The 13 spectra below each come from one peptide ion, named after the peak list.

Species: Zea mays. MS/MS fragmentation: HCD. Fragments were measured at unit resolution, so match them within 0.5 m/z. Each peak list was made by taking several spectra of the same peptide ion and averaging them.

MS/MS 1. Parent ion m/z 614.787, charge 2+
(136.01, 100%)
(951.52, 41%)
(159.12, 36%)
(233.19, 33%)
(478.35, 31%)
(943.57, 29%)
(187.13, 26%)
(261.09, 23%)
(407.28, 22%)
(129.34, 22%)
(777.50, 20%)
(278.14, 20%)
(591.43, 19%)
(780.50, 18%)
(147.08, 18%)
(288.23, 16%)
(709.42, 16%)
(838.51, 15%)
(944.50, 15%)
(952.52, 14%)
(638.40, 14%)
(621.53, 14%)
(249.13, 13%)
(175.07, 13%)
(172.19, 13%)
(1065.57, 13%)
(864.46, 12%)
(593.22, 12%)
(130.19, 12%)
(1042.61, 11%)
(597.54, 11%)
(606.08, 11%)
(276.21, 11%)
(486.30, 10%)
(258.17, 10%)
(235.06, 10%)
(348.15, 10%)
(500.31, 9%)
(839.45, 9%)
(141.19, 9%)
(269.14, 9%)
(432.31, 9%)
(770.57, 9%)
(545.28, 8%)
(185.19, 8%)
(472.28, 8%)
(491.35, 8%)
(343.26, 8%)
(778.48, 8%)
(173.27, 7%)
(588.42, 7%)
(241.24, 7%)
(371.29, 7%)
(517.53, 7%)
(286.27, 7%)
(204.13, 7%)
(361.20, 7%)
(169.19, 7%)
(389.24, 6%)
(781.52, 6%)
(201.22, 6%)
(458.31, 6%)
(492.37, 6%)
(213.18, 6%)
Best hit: YNSSWIAMEK
Probability: 99%
Other candidates: none in contention
Assignments: 147.08 -> y1 | 159.12 -> Imm-W | 261.09 -> b2-NH3 | 276.21 -> y2 | 278.14 -> b2 | 348.15 -> b3-NH3 | 407.28 -> y3 | 478.35 -> y4 | 591.43 -> y5 | 606.08 -> precursor-H2O^2 | 638.40 -> b5 | 777.50 -> y6 | 778.48 -> y6 M+1 | 864.46 -> y7 | 951.52 -> y8 | 952.52 -> y8 M+1 | 1065.57 -> y9

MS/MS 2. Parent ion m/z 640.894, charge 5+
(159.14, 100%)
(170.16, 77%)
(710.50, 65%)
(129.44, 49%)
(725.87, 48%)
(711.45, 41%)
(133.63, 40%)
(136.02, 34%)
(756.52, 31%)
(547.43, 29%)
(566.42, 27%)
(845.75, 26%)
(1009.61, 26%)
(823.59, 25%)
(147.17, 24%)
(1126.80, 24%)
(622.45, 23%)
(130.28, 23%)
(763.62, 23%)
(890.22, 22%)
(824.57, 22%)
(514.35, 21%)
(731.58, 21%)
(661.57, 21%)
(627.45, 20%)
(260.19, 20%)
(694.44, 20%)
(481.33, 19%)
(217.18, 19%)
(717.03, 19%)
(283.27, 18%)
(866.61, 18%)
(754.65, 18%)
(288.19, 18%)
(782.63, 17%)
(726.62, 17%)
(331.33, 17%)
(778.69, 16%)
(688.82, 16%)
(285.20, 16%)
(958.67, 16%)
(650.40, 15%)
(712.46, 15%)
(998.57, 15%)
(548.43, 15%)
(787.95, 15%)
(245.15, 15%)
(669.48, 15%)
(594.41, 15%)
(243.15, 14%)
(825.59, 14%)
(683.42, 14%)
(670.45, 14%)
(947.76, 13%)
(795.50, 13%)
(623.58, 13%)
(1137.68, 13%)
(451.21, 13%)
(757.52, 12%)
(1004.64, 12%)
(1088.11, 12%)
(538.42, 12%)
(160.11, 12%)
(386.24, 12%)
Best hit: WDEVHPGKPFDGDDAEHMQWIYSEALK
Probability: 90%
Other candidates: none in contention
Assignments: 136.02 -> Imm-Y | 147.17 -> y1 | 159.14 -> Imm-W | 260.19 -> y2 | 331.33 -> y3 | 547.43 -> y5 | 683.42 -> b12^2 | 710.50 -> y6 | 823.59 -> y7 | 1004.64 -> y17^2 | 1009.61 -> y8 | 1126.80 -> y19^2 | 1137.68 -> y9

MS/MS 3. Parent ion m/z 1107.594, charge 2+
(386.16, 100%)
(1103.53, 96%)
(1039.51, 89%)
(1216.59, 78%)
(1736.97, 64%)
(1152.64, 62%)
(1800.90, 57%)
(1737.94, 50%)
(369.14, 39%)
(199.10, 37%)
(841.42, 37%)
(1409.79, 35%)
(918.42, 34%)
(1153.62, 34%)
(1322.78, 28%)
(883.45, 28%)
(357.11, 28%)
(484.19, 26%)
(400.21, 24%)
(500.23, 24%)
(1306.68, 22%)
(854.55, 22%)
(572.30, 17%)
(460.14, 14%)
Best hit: VSNIPETSGIIGQLLQEIM(ox)R
Probability: 90%
Other candidates: none in contention
Assignments: 386.16 -> a4 | 918.42 -> y7 | 1103.53 -> y9 | 1216.59 -> y10 | 1409.79 -> b14 | 1800.90 -> y16

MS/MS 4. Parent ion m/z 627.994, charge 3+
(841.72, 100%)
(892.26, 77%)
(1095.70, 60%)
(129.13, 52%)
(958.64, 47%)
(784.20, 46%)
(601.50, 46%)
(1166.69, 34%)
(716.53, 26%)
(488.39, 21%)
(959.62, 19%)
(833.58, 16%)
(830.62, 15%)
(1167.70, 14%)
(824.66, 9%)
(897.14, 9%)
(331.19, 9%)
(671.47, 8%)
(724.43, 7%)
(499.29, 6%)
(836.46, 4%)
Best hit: VTDNTNAAHELDILSLR
Probability: 99%
Other candidates: none in contention
Assignments: 488.39 -> y4 | 601.50 -> y5 | 716.53 -> y6 | 784.20 -> y14^2 | 841.72 -> y15^2 | 892.26 -> y16^2 | 958.64 -> y8 | 959.62 -> y8 M+1 | 1095.70 -> y9 | 1166.69 -> y10 | 1167.70 -> y10 M+1

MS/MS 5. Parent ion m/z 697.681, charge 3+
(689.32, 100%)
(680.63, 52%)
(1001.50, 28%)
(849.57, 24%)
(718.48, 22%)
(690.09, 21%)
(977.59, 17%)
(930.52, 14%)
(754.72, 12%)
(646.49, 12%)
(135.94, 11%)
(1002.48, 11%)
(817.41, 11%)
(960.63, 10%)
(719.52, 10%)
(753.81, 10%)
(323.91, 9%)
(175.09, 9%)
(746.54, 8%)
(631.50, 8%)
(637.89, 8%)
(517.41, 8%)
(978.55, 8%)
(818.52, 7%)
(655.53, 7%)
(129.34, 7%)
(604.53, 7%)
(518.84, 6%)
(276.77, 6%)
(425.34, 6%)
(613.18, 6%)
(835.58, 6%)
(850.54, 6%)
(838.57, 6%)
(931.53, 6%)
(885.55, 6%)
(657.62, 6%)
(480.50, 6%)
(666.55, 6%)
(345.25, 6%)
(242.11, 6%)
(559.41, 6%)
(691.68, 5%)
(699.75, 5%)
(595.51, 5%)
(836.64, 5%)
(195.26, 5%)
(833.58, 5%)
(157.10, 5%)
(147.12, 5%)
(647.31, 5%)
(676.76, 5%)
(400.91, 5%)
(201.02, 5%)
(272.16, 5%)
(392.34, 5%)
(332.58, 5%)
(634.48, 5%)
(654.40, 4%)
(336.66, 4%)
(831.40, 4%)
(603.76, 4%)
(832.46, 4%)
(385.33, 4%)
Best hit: YSTHGEAALAIQMSNGSVVR
Probability: 99%
Other candidates: none in contention
Assignments: 175.09 -> y1 | 425.34 -> y8^2 | 517.41 -> y5 | 631.50 -> y6 | 637.89 -> y12^2 | 718.48 -> y7 | 719.52 -> y7 M+1 | 746.54 -> b7 | 817.41 -> b8 | 849.57 -> y8 | 850.54 -> y8 M+1 | 930.52 -> b9 | 931.53 -> b9 M+1 | 960.63 -> y9-NH3 | 977.59 -> y9 | 978.55 -> y9 M+1 | 1001.50 -> b10 | 1002.48 -> b10 M+1

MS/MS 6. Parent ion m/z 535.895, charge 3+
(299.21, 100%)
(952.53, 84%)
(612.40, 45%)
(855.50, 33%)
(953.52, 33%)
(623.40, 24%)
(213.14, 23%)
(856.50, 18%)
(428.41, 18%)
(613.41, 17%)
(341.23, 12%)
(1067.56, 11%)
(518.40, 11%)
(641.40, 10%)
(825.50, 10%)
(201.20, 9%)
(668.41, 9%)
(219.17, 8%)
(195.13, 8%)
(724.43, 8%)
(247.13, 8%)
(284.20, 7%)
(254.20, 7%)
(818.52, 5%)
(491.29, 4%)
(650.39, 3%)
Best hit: YYPDDPAGDYHHR
Probability: 90%
Other candidates: none in contention
Assignments: 299.21 -> a2 | 428.41 -> y7^2 | 612.40 -> y4 | 613.41 -> y4 M+1 | 855.50 -> y7 | 856.50 -> y7 M+1 | 952.53 -> y8 | 953.52 -> y8 M+1 | 1067.56 -> y9

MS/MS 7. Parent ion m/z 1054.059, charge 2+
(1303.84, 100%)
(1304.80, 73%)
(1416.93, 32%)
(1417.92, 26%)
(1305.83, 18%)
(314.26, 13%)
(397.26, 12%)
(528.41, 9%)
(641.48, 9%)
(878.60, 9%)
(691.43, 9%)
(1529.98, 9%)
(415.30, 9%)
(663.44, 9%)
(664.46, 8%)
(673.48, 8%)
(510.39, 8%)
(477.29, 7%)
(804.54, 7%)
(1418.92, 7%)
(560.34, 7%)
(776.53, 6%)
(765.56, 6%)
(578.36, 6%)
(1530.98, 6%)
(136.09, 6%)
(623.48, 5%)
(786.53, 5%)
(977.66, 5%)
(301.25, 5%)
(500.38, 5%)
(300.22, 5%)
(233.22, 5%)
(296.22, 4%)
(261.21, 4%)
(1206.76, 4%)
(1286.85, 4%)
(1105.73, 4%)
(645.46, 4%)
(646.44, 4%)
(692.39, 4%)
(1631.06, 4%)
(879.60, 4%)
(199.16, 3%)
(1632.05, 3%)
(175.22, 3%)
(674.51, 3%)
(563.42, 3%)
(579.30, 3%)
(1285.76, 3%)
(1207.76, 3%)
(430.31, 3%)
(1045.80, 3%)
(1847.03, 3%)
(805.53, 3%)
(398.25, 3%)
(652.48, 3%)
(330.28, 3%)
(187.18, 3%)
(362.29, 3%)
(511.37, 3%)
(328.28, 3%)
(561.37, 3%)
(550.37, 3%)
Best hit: YPTDTILPTQVLTTGMSLR
Probability: 99%
Other candidates: none in contention
Assignments: 175.22 -> y1 | 233.22 -> a2 | 261.21 -> b2 | 362.29 -> b3 | 477.29 -> b4 | 550.37 -> a5 | 560.34 -> b5-H2O | 563.42 -> y5 | 578.36 -> b5 | 652.48 -> y12^2 | 663.44 -> a6 | 664.46 -> y6 | 673.48 -> b6-H2O | 674.51 -> b6-H2O M+1 | 691.43 -> b6 | 692.39 -> b6 M+1 | 776.53 -> a7 | 786.53 -> b7-H2O | 804.54 -> b7 | 805.53 -> b7 M+1 | 878.60 -> y8 | 879.60 -> y8 M+1 | 977.66 -> y9 | 1105.73 -> y10 | 1206.76 -> y11 | 1207.76 -> y11 M+1 | 1285.76 -> y12-H2O | 1286.85 -> y12-NH3 | 1303.84 -> y12 | 1304.80 -> y12 M+1 | 1416.93 -> y13 | 1417.92 -> y13 M+1 | 1529.98 -> y14 | 1530.98 -> y14 M+1 | 1631.06 -> y15 | 1632.05 -> y15 M+1 | 1847.03 -> y17

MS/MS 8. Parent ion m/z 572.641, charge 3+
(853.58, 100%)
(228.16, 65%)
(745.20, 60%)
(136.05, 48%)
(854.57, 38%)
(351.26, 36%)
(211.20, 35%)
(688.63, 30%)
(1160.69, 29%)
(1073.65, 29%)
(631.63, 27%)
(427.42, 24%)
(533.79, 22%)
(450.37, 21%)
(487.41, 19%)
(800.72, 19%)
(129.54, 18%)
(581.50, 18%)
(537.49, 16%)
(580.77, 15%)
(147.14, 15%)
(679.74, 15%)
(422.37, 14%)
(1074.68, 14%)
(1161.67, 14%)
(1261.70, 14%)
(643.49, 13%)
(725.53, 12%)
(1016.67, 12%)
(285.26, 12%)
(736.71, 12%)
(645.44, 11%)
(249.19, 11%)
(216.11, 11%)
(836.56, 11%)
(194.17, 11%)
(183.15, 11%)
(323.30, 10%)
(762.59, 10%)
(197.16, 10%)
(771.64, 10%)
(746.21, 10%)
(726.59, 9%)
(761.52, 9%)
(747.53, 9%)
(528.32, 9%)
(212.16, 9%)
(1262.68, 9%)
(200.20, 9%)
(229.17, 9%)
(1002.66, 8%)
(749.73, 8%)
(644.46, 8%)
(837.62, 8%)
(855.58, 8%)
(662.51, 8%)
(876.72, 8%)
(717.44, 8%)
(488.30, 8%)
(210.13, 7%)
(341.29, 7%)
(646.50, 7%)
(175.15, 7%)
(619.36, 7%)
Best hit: VQLNTSGYPLRPNEK
Probability: 99%
Other candidates: none in contention
Assignments: 136.05 -> Imm-Y | 147.14 -> y1 | 200.20 -> a2 | 210.13 -> b2-H2O | 211.20 -> b2-NH3 | 228.16 -> b2 | 285.26 -> y7^3 | 323.30 -> b3-H2O | 341.29 -> b3 | 427.42 -> y7^2 | 487.41 -> y4 | 488.30 -> y4 M+1 | 537.49 -> y9^2 or b10^2 | 580.77 -> y10^2 | 631.63 -> y11^2 | 643.49 -> y5 or b6 | 688.63 -> y12^2 | 745.20 -> y13^2 | 836.56 -> y7-NH3 | 853.58 -> y7 | 854.57 -> y7 M+1 | 1016.67 -> y8 | 1073.65 -> y9 or b10 | 1160.69 -> y10 | 1161.67 -> y10 M+1 | 1261.70 -> y11 | 1262.68 -> y11 M+1

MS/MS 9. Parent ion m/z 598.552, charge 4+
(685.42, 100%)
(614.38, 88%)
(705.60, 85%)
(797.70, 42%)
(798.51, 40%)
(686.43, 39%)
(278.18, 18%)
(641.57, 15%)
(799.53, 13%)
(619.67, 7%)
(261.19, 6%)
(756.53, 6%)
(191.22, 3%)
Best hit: YNPVGHEVHTFAGALLAYFER
Probability: 90%
Other candidates: none in contention
Assignments: 261.19 -> b2-NH3 | 278.18 -> b2 | 614.38 -> y4 | 641.57 -> b11^2 | 685.42 -> y5 | 686.43 -> y5 M+1 | 705.60 -> b13^2 | 797.70 -> b15^2

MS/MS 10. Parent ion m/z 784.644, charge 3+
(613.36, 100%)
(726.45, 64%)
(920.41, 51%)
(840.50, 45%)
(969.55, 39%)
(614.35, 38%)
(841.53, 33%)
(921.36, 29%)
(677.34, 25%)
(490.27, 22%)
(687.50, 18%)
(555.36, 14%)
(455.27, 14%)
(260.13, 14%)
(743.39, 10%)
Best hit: VRLEDLGGES(ph)S(ph)EDEADEVDK
Probability: 90%
Other candidates: none in contention
Assignments: 490.27 -> y4 | 613.36 -> b5 | 614.35 -> b5 M+1 | 726.45 -> b6 | 840.50 -> b8 | 920.41 -> y8 | 921.36 -> y8 M+1 | 969.55 -> b9

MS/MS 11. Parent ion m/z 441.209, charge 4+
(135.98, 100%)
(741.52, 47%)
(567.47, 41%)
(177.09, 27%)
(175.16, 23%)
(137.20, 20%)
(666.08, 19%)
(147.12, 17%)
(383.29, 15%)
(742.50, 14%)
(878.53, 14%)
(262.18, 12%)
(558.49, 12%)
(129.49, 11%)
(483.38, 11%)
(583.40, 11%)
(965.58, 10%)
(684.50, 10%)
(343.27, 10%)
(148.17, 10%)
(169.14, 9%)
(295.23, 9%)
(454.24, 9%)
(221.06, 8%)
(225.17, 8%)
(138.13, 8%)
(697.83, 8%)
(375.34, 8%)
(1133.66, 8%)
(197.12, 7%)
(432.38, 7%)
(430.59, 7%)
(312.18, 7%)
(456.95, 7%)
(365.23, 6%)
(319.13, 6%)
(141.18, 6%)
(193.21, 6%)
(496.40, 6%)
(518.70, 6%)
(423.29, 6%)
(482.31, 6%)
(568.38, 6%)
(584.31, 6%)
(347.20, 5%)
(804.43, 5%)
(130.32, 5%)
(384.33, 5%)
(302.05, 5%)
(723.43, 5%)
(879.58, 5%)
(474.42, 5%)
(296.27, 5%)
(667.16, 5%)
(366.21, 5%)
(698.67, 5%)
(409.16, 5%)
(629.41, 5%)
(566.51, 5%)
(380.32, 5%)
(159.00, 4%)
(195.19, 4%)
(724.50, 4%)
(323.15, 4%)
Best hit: YGFGGM(ox)PASHGTSLAHR
Probability: 99%
Other candidates: none in contention
Assignments: 135.98 -> Imm-Y | 175.16 -> y1 | 193.21 -> a2 | 221.06 -> b2 | 295.23 -> y2-NH3 | 312.18 -> y2 | 365.23 -> y3-H2O | 383.29 -> y3 | 384.33 -> y3 M+1 | 454.24 -> a5 | 482.31 -> b5 | 483.38 -> y9^2 | 496.40 -> y4 | 558.49 -> y11-H2O^2 | 567.47 -> y11^2 | 583.40 -> y5 | 584.31 -> y5 M+1 | 629.41 -> b6 | 684.50 -> y6 | 697.83 -> y14^2 | 723.43 -> y7-H2O | 741.52 -> y7 | 742.50 -> y7 M+1 | 878.53 -> y8 | 879.58 -> y8 M+1 | 965.58 -> y9 | 1133.66 -> y11

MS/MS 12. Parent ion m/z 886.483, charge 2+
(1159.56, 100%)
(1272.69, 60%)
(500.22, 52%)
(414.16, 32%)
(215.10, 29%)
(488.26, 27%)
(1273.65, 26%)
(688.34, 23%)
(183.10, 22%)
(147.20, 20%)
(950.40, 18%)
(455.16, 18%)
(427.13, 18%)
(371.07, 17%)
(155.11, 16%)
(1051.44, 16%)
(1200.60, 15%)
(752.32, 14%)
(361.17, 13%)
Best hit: WAEIIGQASQSIDILK
Probability: 90%
Other candidates: none in contention
Assignments: 147.20 -> y1 | 488.26 -> y4 | 500.22 -> b4 | 688.34 -> y6 | 1159.56 -> y11 | 1272.69 -> y12 | 1273.65 -> y12 M+1

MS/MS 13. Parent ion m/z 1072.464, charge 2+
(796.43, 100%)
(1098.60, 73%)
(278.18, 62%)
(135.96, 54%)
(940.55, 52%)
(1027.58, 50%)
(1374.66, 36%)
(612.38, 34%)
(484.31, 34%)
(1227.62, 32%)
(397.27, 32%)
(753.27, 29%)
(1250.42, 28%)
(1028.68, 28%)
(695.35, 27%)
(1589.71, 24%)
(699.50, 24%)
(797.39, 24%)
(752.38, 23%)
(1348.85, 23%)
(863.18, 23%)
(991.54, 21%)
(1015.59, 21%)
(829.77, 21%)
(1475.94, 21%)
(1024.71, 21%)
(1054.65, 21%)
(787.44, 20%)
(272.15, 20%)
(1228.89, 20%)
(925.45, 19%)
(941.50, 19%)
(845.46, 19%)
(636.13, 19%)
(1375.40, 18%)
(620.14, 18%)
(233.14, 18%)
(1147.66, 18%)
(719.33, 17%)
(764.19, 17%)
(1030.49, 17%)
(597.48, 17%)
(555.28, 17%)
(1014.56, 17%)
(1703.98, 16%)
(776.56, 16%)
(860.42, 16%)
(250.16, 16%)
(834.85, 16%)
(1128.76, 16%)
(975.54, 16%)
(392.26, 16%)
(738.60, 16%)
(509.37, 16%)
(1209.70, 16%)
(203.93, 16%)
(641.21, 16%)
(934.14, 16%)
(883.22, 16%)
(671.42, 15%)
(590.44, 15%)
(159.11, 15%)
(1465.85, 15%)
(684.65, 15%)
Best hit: YNYGGNTFEASGSPSGASYSK
Probability: 99%
Other candidates: none in contention
Assignments: 250.16 -> a2 | 278.18 -> b2 | 397.27 -> y3 | 484.31 -> y4 | 555.28 -> b5 or y5 | 612.38 -> y6 | 699.50 -> y7 | 738.60 -> y15^2 | 752.38 -> b7-H2O | 753.27 -> b7-NH3 | 796.43 -> y8 | 797.39 -> y8 M+1 | 934.14 -> y19^2 | 940.55 -> y10 | 941.50 -> y10 M+1 | 1027.58 -> y11 | 1028.68 -> y11 M+1 | 1098.60 -> y12 | 1209.70 -> y13-H2O | 1227.62 -> y13 | 1374.66 -> y14 | 1589.71 -> b16 or y16